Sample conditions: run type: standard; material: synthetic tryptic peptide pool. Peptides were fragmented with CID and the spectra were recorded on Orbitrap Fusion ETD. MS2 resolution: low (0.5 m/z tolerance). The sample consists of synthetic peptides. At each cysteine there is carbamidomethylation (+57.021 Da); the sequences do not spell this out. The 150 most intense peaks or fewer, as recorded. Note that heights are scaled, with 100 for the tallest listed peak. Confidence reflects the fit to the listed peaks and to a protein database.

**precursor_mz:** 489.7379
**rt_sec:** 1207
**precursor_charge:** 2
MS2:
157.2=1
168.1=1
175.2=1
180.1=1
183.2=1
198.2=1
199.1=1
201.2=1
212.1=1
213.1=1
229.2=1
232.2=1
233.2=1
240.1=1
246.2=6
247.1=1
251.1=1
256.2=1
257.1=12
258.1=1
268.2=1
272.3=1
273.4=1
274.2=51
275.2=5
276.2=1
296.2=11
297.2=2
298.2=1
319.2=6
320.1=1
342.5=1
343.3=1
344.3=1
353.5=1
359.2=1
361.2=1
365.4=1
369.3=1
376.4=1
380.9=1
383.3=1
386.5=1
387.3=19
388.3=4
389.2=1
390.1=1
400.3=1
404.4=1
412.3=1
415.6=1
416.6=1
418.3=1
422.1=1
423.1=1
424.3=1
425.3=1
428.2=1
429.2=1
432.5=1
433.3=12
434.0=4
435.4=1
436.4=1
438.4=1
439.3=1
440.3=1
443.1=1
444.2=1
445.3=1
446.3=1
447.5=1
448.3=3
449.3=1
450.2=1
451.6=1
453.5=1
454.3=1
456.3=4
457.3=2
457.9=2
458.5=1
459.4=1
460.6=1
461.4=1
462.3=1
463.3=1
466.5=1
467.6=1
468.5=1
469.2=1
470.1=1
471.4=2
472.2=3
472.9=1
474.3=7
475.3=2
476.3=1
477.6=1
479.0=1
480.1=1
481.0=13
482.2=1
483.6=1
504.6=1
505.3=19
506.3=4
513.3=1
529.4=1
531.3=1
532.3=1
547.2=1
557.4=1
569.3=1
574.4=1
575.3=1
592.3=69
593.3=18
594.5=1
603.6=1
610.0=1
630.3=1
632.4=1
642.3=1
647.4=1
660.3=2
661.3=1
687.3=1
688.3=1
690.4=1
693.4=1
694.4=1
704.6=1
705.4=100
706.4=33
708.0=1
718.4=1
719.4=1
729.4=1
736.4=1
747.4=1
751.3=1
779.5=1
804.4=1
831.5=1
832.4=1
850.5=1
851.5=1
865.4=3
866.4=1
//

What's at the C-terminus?
Arginine, written R.

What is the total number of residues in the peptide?
The peptide has 9 residues.

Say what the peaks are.
246.2 a2, 257.1 b2-NH3, 274.2 b2, 319.2 y3, 387.3 b3, 388.3 b3 isotope, 433.3 y8++, 448.3 y4, 449.3 y4 isotope, 456.3 b4-H2O, 474.3 b4, 475.3 b4 isotope, 481.0 prec-H2O++, 505.3 y5, 506.3 y5 isotope, 592.3 y6, 593.3 y6 isotope, 660.3 b6, 661.3 b6 isotope, 705.4 y7, 706.4 y7 isotope, 865.4 y8, 866.4 y8 isotope

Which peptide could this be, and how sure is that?
LCISGESGR
How sure: firm

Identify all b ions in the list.
b2, b3, b4 and b6.

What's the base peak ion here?
m/z 705.4 is due to y7, that is, the last 7 residues (ISGESGR), charge 1+.

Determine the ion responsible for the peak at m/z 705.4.
The peak at m/z 705.4 is assigned to y7, which represents the last 7 residues (ISGESGR), charge 1+.

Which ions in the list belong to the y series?
y3, y4, y5, y6, y7 and y8.